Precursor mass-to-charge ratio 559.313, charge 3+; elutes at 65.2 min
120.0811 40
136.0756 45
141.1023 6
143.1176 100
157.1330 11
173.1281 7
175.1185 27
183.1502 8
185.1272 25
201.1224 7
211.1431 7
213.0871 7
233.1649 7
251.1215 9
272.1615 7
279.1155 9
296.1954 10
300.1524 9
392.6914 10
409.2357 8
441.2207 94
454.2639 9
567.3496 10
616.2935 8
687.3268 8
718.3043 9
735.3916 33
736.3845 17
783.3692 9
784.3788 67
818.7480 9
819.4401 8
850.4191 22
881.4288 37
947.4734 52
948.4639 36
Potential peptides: {"LGTLSLPLPPAQTSDR[+10.0083]": "very likely, 90%"}
Elemental formula: C67[13C]6H124N16[15N]4O24; Intensity explained: 52%; Cleavages seen: 7 of 15; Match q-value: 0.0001; Protein's organism: Homo sapiens; Order taken from the database: L1-T3, L4-L8, Q12-S14
Matched peaks:
120.0811 40 ?
136.0756 45 ?
141.1023 6 ?
143.1176 100 a2
157.1330 11 ?
173.1281 7 int. LS-CO
175.1185 27 ?
183.1502 8 int. LP-CO
185.1272 25 y1
201.1224 7 int. LS
211.1431 7 int. LP
213.0871 7 ?
233.1649 7 ?
251.1215 9 ?
272.1615 7 b3
279.1155 9 ?
296.1954 10 ?
300.1524 9 y2
392.6914 10 y7^2
409.2357 8 ?
441.2207 94 y8^2
454.2639 9 b5-H2O
567.3496 10 b6-H2O
616.2935 8 y5
687.3268 8 y6
718.3043 9 ?
735.3916 33 ?
736.3845 17 ?
783.3692 9 ?
784.3788 67 y7
818.7480 9 ?
819.4401 8 ?
850.4191 22 ?
881.4288 37 y8
947.4734 52 ?
948.4639 36 ?

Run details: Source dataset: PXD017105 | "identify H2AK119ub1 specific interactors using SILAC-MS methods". Sample organism: Homo sapiens. SILAC-labelled 293T nuclear extract; pull-down with biotinylated H2A or H2AK119ub1 mononucleosomes on streptavidin beads; light and heavy eluates combined, in-gel digested; nano-LC-MS/MS on Easy nLC 1000 with Q Exactive. Sample details: strain: HEK293T; material: nuclear extract pull-down; extract: mononucleosome pull-down, in-gel digest; bait: H2AK119ub1 mononucleosome and unmodified H2A mononucleosome mixed. Proteolysis was carried out with trypsin. Tandem mass spectra were obtained on Q Exactive by means of HCD fragmentation.